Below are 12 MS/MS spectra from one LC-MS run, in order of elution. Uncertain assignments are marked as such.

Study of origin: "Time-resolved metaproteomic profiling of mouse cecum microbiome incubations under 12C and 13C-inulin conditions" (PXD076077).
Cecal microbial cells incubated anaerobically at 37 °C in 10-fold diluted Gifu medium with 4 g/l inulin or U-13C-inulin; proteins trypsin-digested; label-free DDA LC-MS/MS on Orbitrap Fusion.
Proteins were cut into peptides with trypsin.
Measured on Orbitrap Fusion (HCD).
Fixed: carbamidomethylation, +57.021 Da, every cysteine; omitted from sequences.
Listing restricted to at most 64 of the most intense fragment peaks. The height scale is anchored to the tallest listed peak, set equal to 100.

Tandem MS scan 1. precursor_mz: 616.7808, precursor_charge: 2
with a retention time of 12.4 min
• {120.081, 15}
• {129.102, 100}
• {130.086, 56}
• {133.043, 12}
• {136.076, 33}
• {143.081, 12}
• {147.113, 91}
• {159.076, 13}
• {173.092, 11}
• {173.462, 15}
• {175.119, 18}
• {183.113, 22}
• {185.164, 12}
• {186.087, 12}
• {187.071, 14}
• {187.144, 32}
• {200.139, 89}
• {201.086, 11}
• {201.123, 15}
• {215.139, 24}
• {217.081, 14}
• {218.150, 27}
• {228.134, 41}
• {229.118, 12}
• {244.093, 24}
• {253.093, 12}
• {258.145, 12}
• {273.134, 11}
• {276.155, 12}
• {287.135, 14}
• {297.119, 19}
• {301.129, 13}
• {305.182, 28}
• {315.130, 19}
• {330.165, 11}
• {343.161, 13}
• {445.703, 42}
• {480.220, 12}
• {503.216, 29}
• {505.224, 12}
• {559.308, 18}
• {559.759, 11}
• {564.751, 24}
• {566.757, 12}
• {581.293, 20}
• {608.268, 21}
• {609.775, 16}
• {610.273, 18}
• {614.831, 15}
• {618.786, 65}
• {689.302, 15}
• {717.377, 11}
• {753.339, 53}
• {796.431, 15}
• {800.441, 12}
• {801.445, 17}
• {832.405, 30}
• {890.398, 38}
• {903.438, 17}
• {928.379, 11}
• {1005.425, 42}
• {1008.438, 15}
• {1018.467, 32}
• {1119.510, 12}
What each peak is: 120.081 Imm-F, 129.102 y1-H2O+, 130.086 y1-NH3+, 147.113 y1+, 159.076 int(SA), 200.139 a2+, 201.123 y2-NH3+, 217.081 int(ES), 218.150 y2+, 228.134 b2+, 229.118 int(LD), 253.093 int(DH), 305.182 y3+, 343.161 b3+, 445.703 y8++, 480.220 b4+, 503.216 y9++, 559.759 y10++, 581.293 y5+, 608.268 prec-NH3++, 753.339 y7+, 890.398 y8+, 928.379 b8+, 1005.425 y9+
Ranking:
- NLDHGDFESAK: very high
Precursor mass error: +0.1 ppm; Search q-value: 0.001

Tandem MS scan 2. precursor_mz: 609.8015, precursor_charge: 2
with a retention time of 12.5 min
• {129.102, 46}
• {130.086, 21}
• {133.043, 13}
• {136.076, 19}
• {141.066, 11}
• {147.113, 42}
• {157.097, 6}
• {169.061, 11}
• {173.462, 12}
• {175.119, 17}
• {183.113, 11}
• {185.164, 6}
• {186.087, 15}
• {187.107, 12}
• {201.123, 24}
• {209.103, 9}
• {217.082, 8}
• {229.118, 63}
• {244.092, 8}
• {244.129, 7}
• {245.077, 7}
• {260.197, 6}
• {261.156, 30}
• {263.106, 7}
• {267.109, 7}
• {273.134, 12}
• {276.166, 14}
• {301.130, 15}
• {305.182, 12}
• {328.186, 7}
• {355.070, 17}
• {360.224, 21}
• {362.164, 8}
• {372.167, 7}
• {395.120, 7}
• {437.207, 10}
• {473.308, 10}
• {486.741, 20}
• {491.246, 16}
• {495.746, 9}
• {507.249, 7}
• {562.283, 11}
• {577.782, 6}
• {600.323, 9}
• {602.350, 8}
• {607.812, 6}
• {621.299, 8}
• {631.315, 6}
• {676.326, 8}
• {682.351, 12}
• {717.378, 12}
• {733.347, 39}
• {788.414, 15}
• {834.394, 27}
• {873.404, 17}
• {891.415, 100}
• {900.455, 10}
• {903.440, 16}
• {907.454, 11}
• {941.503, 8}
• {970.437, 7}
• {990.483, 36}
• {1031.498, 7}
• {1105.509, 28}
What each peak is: 129.102 y1-H2O+, 130.086 y1-NH3+, 147.113 y1+, 169.061 b2-NH3+, 186.087 b2+, 244.129 y2-NH3+, 261.156 y2+, 360.224 y3+, 473.308 y4+, 507.249 y9-H2O++, 602.350 y5+, 717.378 y6+, 788.414 y7+, 903.440 y8+, 1031.498 y9+
Ranking:
- ANQDADEIVNK isolated at M+2: high
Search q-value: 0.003

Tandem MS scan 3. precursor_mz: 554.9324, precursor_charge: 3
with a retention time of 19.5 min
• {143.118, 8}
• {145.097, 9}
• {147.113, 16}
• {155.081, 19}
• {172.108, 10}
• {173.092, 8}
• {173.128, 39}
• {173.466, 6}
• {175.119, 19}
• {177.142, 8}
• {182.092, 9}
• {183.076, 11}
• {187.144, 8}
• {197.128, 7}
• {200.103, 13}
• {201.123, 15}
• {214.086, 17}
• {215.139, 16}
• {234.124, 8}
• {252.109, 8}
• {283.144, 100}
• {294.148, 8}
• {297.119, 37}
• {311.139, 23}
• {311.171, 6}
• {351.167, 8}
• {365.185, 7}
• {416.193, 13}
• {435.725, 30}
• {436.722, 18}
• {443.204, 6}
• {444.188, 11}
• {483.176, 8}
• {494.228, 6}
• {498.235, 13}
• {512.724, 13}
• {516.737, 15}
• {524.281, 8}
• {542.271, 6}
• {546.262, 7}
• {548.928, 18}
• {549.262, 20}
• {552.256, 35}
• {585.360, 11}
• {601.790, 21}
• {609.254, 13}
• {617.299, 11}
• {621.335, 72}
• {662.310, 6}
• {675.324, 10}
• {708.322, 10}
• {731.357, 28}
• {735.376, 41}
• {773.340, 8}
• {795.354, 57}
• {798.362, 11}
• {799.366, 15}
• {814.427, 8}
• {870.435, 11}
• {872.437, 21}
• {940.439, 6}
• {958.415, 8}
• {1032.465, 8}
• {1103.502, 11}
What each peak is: 172.108 a2+, 175.119 y1+, 182.092 b2-H2O+, 183.076 b2-NH3+, 200.103 b2+, 252.109 int(HN), 297.119 b3-NH3+, 311.171 y5++, 436.722 y7++, 443.204 b4-H2O+, 444.188 b4-NH3+, 483.176 int(ACHN), 512.724 b9-H2O++, 516.737 y8++, 542.271 b5-H2O+, 548.928 prec-H2O+++, 549.262 prec-H2O+++ isotope, 552.256 y9++, 601.790 y10++, 621.335 y5+, 675.324 y11++, 735.376 y6+, 773.340 b7-H2O+, 872.437 y7+, 1032.465 y8+, 1103.502 y9+
Ranking:
- QANFVACHNP[Oxidation]AYVR: very low

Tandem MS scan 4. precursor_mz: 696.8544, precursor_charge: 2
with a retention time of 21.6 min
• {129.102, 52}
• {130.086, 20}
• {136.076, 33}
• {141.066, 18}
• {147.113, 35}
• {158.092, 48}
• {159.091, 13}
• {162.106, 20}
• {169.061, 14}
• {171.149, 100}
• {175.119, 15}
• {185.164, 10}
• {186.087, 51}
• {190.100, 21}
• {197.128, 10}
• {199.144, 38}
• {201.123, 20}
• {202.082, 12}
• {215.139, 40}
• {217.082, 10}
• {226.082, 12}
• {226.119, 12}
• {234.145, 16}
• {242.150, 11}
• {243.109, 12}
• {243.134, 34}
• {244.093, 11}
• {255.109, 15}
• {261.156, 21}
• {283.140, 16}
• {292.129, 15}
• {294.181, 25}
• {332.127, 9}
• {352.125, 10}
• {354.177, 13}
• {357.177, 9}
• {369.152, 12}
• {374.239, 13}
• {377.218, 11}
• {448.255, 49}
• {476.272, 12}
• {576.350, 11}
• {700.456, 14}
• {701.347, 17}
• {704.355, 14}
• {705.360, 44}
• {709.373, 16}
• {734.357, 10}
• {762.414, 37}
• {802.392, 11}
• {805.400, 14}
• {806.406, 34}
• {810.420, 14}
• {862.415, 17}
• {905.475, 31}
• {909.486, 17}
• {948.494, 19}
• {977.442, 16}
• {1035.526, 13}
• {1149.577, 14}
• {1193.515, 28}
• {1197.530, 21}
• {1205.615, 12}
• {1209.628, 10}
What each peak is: 129.102 y1-H2O+, 130.086 y1-NH3+, 147.113 y1+, 159.091 Imm-W, 215.139 a2+, 243.134 b2+, 294.181 y2+, 357.177 b3+, 448.255 y4+, 576.350 y5+, 762.414 y7+, 948.494 y8+, 1035.526 y9+, 1149.577 y10+
Ranking:
- IENSWGEKPGFK isolated at M+1: very high
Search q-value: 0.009

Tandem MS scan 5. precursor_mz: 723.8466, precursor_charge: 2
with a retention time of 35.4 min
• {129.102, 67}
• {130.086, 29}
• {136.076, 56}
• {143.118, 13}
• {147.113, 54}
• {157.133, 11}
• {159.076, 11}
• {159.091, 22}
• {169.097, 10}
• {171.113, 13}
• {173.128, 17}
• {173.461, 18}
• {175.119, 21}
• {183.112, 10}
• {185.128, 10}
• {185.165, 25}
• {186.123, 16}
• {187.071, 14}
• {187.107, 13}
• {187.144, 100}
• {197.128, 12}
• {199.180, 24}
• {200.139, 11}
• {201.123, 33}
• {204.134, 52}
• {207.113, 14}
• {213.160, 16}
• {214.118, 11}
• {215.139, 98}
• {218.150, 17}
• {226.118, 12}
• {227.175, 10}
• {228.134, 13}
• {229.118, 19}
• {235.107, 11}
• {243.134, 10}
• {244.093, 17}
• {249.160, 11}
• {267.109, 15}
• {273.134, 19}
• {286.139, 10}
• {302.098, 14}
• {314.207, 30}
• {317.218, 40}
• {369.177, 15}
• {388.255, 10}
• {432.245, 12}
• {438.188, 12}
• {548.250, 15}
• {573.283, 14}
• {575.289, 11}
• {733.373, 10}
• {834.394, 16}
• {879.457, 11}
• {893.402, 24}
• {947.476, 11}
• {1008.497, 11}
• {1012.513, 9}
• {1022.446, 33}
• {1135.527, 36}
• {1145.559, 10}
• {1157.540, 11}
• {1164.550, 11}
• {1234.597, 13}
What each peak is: 129.102 y1-H2O+, 130.086 y1-NH3+, 136.076 Imm-Y, 147.113 y1+, 159.091 Imm-W, 186.123 y2-H2O+, 187.107 y2-NH3+, 204.134 y2+, 273.134 a2+, 286.139 int(DLG), 317.218 y3+, 432.245 y4+, 438.188 b3+, 573.283 y10++, 879.457 y8+, 1008.497 y9+, 1145.559 y10+
Ranking:
- NWHENGYLDLGK isolated at M+1: very high
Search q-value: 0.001

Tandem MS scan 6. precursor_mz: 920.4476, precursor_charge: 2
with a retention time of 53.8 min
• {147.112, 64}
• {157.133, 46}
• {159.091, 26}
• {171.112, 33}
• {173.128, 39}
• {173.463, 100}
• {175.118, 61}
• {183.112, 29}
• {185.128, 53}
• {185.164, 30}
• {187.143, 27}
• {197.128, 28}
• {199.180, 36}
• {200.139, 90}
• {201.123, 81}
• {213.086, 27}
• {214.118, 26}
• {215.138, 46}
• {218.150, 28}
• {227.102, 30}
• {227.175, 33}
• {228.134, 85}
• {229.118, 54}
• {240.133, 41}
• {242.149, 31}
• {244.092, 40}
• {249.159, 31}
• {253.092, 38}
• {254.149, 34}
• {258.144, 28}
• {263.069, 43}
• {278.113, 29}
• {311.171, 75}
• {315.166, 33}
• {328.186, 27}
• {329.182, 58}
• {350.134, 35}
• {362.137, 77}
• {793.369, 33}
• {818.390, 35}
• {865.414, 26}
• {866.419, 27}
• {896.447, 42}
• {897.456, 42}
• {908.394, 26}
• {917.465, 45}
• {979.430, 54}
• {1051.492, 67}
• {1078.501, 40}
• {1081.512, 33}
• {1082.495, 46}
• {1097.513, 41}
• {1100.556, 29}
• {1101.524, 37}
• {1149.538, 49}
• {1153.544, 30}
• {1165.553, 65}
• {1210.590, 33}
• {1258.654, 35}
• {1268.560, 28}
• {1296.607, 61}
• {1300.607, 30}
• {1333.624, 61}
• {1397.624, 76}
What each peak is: 147.112 y1+, 200.139 a2+, 201.123 y2-NH3+, 218.150 y2+, 228.134 b2+, 242.149 int(AVA), 244.092 int(ADG), 315.166 a3+, 793.369 y8+, 908.394 y9+, 979.430 y10+, 1078.501 y11+, 1149.538 y12+, 1296.607 y13+
Ranking:
- NIN[Deamidated]SLFAVADGSTSENAK isolated at M+1: low
- NINSLFAVADGSTSENAK isolated at M+2: very low
- N[Deamidated]INSLFAVADGSTSENAK isolated at M+1: very low

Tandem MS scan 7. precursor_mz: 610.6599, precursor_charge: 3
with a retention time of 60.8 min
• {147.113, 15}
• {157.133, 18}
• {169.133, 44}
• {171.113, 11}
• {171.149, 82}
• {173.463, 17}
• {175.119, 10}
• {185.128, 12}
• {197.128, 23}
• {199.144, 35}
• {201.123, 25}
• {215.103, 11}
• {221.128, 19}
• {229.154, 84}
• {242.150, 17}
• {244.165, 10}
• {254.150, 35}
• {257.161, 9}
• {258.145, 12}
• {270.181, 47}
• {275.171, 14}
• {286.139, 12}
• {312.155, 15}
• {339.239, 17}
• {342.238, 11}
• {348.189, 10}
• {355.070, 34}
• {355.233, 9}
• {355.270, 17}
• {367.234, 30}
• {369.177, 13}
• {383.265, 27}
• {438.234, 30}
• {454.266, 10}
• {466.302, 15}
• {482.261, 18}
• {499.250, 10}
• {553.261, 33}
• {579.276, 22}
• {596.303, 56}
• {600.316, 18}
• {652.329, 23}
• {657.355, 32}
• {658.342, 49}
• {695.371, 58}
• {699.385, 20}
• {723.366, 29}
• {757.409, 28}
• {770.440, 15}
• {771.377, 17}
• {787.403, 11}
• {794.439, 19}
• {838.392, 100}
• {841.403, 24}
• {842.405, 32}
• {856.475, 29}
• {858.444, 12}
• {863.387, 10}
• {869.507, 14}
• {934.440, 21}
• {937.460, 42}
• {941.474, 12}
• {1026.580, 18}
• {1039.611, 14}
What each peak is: 147.113 y1+, 171.149 a2+, 199.144 b2+, 257.161 y2-H2O+, 258.145 y2-NH3+, 275.171 y2+, 286.139 int(N[Deamidated]GL), 312.155 int(PVN[Deamidated]), 369.177 int(PVN[Deamidated]G), 438.234 y3+, 482.261 int(PVN[Deamidated]GL), 553.261 y4+, 596.303 int(PVN[Deamidated]GLN), 652.329 y5+, 723.366 y6+, 794.439 b8+, 838.392 y7+, 937.460 y8+
Ranking:
- VVPVN[Deamidated]GLNVVDAVDYQK: moderate
- VVPVNGLN[Deamidated]VVDAVDYQK: very low

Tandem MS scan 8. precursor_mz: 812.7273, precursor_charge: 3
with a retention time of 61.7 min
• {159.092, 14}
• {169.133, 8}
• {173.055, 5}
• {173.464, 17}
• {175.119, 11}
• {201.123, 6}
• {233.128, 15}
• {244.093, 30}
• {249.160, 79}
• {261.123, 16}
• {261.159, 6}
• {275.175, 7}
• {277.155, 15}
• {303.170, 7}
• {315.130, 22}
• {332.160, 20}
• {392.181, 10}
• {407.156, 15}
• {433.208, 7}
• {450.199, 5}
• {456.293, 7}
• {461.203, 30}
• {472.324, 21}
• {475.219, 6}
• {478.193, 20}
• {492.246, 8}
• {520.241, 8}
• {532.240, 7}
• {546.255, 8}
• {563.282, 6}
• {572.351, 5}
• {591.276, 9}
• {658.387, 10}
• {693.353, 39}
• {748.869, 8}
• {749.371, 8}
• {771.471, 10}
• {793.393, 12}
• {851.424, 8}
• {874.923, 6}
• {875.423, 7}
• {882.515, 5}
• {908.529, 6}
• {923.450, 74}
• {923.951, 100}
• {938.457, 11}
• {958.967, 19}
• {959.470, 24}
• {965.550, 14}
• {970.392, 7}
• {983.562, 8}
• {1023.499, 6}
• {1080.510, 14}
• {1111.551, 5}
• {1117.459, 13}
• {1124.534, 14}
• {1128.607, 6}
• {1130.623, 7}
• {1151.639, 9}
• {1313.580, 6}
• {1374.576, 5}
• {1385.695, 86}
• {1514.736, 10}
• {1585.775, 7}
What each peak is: no assignments
Ranking: none found

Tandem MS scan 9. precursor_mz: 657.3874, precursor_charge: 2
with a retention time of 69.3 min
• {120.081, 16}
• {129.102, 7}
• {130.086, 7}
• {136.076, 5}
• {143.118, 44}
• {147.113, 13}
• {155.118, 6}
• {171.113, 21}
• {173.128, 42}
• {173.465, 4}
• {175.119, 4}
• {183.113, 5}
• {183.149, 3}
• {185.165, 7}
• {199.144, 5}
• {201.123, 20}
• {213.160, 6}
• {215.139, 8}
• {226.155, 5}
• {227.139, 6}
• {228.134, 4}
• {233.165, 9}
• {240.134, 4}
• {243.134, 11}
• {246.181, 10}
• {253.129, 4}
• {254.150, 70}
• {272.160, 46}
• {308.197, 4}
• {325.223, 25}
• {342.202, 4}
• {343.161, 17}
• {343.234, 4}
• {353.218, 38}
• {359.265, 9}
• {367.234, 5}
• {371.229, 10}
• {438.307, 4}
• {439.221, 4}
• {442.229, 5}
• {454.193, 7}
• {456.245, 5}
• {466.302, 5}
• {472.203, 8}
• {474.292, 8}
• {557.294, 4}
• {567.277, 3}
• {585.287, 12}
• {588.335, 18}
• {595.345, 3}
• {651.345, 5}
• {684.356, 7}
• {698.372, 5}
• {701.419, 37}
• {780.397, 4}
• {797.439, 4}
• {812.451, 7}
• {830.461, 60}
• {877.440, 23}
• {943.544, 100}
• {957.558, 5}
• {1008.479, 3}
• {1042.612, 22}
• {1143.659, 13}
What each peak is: 129.102 y1-H2O+, 130.086 y1-NH3+, 143.118 a2+, 147.113 y1+, 171.113 b2+, 173.128 int(TV-CO), 183.113 int(TV-H2O), 185.165 int(VL-CO), 201.123 int(TV), 213.160 int(VL), 215.139 int(LE-CO), 228.134 int(LN), 243.134 int(LE), 246.181 y2+, 254.150 b3-H2O+, 272.160 b3+, 342.202 int(VLE), 343.161 int(LND), 343.234 a4+, 353.218 b4-H2O+, 359.265 y3+, 371.229 b4+, 442.229 int(NDLV), 456.245 int(LNDL), 466.302 b5-H2O+, 472.203 int(ELND), 474.292 y4+, 588.335 y5+, 595.345 b6-H2O+, 701.419 y6+, 812.451 y7-H2O+, 830.461 y7+, 943.544 y8+, 1042.612 y9+, 1143.659 y10+
Ranking:
- VATVLELNDLVK: moderate
- GLTVLELNDLVK: very low

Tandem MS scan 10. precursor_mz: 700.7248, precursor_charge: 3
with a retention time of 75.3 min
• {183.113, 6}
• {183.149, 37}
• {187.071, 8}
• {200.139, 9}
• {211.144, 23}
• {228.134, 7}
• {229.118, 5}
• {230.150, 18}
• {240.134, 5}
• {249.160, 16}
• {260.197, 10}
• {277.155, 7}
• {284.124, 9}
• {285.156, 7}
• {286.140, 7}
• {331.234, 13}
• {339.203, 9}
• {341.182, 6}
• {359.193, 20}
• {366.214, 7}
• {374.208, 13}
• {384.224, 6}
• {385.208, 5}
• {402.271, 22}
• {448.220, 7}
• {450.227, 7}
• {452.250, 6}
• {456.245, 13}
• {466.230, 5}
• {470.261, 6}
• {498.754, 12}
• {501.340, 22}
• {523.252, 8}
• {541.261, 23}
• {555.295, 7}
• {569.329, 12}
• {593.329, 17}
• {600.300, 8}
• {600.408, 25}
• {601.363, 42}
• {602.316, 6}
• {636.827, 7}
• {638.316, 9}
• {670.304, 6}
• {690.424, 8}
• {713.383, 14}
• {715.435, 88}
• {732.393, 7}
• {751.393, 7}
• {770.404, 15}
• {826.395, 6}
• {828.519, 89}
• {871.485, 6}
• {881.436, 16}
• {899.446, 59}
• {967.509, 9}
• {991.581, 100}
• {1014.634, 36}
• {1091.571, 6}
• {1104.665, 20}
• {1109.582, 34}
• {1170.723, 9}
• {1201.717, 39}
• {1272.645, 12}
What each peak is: 183.149 int(PL-CO), 187.071 int(GE), 211.144 int(PL), 229.118 int(LD), 230.150 b2+, 249.160 int(LY-CO), 260.197 y2+, 277.155 int(LY), 284.124 int(EPG), 331.234 y3+, 341.182 b3-H2O+, 359.193 b3+, 374.208 int(PLY), 385.208 int(DVVA), 402.271 y4+, 456.245 b4+, 501.340 y5+, 600.408 y6+, 601.363 y11++, 602.316 int(PLYLD), 715.435 y7+, 828.519 y8+, 991.581 y9+, 1104.665 y10+, 1201.717 y11+
Ranking:
- TKEPGAQGEPLYLDVVAALK isolated at M+1: high
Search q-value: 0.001

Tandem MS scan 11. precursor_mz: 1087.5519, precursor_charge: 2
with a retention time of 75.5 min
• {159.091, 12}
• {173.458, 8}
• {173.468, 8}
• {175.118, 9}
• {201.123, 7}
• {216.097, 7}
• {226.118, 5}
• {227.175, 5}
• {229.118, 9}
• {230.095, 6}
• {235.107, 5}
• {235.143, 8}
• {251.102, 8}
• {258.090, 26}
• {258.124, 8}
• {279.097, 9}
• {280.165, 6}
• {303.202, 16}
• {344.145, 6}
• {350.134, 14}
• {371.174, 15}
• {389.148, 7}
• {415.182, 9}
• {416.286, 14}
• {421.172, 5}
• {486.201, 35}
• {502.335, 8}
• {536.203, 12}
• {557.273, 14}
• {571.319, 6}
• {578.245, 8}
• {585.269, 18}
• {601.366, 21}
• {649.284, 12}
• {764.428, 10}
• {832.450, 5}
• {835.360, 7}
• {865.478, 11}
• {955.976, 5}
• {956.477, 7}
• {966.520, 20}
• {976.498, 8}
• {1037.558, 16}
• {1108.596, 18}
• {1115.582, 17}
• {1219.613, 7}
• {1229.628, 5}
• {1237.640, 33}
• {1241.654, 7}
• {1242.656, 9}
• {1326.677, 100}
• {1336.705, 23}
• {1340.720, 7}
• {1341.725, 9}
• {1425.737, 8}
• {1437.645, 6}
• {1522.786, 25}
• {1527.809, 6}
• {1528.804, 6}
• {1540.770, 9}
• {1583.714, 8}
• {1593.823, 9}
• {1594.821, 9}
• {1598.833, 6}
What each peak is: 159.091 Imm-W, 303.202 y3+, 344.145 int(DID), 350.134 int(DYA), 415.182 b4+, 416.286 y4+, 578.245 b5+, 601.366 y6+, 649.284 b6+, 764.428 y7+, 835.360 b7+, 865.478 y8+, 966.520 y9+, 1037.558 y10+, 1108.596 y11+, 1237.640 y12+, 1336.705 y13+, 1522.786 y14+, 1593.823 y15+, 1594.821 y15+ isotope
Ranking:
- ADIDYAWVEAATTYGQIGVK isolated at M+3: high
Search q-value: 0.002

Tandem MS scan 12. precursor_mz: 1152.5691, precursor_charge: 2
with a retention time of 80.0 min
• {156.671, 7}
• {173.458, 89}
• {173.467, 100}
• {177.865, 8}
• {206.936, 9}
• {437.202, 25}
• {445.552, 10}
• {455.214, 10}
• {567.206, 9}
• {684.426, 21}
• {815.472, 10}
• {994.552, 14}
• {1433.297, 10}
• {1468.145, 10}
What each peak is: 437.202 b4-H2O+, 455.214 b4+, 684.426 y6+, 815.472 y7+
Ranking:
- EPVEVFEEAMNNVMPVLEVK isolated at M+1: low